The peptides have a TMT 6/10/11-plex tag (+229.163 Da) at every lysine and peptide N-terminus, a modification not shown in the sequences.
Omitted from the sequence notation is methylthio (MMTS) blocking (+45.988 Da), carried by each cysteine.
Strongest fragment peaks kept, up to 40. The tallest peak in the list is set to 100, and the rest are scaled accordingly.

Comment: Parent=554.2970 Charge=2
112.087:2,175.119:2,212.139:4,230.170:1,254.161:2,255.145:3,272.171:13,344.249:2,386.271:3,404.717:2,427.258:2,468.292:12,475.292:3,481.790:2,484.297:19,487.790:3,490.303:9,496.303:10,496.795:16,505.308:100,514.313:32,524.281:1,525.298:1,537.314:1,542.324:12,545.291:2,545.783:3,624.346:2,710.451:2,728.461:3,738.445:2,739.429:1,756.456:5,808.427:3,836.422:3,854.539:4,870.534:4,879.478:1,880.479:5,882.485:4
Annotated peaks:
* 112.087 = immonium R-NH3
* 175.119 = y1
* 230.170 = intact tag
* 254.161 = y2-H2O
* 255.145 = y2-NH3
* 272.171 = y2
* 386.271 = b1
* 468.292 = y4
* 505.308 = precursor-H3PO4++
* 537.314 = y5-H3PO4
* 542.324 = b3-H3PO4
* 545.291 = precursor-H2O++
* 545.783 = precursor-NH3++
* 624.346 = y6-H3PO4
* 738.445 = b5-H3PO4
* 808.427 = a5
* 836.422 = b5
Proposed peptide: RSS[+79.9663]PVPR
Conf.: good
Other contenders: RS[+79.9663]SPVPR, speculative
The doubt is over which residue is modified.
Elemental formula: C41[13C]4H80N14[15N]O15P
Calculated monoisotopic mass: 1106.5800 Da
Precursor mass error: -0.5 ppm
Backbone bonds with an ion: 4 of 6
Measured neutral mass: 1106.579 Da

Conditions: Source organism: Mus musculus. Sample conditions: strain: C57BL/6J; material: quadriceps muscle; extract: TiO2 phosphopeptide enrichment (acetyl-lysine flow-through); sex: female; mixed groups: young, aged, aged + Corylin, pooled reference. For digestion, trypsin was used. Spectrometer: Orbitrap Fusion Lumos.